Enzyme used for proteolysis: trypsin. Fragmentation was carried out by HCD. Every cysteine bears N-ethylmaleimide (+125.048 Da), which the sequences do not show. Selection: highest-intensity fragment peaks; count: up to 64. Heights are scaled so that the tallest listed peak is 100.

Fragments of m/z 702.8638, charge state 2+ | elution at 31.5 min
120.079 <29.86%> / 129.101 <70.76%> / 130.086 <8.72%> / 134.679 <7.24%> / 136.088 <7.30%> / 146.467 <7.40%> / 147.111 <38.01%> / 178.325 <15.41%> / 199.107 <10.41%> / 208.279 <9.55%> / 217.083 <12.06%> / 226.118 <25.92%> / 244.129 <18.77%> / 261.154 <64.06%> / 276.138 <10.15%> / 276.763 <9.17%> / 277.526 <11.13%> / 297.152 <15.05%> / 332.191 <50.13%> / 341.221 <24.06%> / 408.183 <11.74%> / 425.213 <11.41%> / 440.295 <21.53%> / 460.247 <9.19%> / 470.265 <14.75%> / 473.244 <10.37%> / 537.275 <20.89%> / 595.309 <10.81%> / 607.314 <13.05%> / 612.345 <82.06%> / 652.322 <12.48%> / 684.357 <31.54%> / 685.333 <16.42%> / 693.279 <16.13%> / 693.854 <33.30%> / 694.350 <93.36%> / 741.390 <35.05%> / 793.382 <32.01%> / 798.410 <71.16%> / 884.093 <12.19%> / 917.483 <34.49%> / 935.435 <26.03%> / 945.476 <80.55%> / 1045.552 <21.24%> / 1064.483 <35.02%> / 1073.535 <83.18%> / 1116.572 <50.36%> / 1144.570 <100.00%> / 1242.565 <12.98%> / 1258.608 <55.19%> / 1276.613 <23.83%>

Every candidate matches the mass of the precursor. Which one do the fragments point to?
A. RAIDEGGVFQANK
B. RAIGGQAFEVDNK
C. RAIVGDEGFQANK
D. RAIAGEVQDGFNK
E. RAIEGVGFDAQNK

Answer: C
Matched b and y ions: 13 for A, 5 for B, 17 for C, 5 for D and 9 for E.

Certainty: very high, 99%
Annotation:
imm(F) 120.08
y1-18 129.10
y1-17 130.09
y1 147.11
y2-17 244.13
y2 261.15
y3 332.19
b4 440.30
y4 460.25
b9^2 473.24
b10^2 537.28
b6-17 595.31
y5 607.31
b6 612.35
parent-18^2 693.85
parent-17^2 694.35
b7 741.39
y7 793.38
b8 798.41
a9 917.48
b9 945.48
y10 1064.48
b10 1073.54
a11 1116.57
b11 1144.57
b12 1258.61